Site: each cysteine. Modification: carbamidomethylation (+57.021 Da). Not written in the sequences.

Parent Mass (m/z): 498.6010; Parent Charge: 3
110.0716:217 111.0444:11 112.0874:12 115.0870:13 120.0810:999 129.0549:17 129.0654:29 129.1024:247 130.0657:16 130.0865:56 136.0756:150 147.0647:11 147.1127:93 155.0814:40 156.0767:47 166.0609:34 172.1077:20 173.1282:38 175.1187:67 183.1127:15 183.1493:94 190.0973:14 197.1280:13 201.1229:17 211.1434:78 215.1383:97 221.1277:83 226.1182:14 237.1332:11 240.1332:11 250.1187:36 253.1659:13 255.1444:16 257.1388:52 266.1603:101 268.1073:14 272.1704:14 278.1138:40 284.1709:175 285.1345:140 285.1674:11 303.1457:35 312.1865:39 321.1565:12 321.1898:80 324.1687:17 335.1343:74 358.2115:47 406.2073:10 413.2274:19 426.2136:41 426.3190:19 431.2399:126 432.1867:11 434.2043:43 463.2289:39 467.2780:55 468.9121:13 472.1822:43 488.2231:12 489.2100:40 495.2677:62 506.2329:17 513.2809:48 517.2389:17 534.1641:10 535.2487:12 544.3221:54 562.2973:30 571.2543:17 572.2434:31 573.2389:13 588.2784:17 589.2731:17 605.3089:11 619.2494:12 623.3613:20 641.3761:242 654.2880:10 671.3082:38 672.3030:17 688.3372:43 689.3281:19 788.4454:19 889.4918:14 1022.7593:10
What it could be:
1) [+43.0058]-KNYGVTFPIFHK: near certain
Precursor error: -1.0 ppm | Intensity explained: 74% | Bonds covered: 9 of 11 | From protein: Probable glutathione peroxidase 8 (GPX8, Q8TED1) | Protein positions: 128-139 | Protein's organism: Homo sapiens | Measured neutral mass: 1492.781 Da | Order taken from the database: N2-G4
Ion assignments: 120.0810 imm. F; 129.1024 y1-H2O; 641.3761 y5; 110.0716 imm. H; 284.1709 y2; 136.0756 imm. Y; 285.1345 int. FH; 431.2399 y3; 266.1603 y2-H2O; 183.1493 int. PI-CO; 147.1127 y1; 321.1898 y5 2+; 211.1434 int. PI; 335.1343 int. NYG; 495.2677 int. PIFH; 130.0865 y1-NH3; 544.3221 y4; 257.1388 int. FH-CO; 358.2115 int. FPI; 688.3372 b6-H2O; 434.2043 int. NYGV; 278.1138 int. NY; 489.2100 b4-NH3; 173.1282 int. VT-CO; 250.1187 int. NY-CO; 172.1077 b1; 689.3281 b6-NH3; 788.4454 y6; 413.2274 y3-H2O; 588.2784 b5-NH3; 506.2329 b4; 201.1229 int. VT; 183.1127 int. VT-H2O; 889.4918 y7; 488.2231 b4-H2O; 605.3089 b5; 432.1867 b3-NH3

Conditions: Source species: Homo sapiens. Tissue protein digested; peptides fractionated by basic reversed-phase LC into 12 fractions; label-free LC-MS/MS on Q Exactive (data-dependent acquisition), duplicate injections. Protein digestion was performed with trypsin. Fragmented by HCD.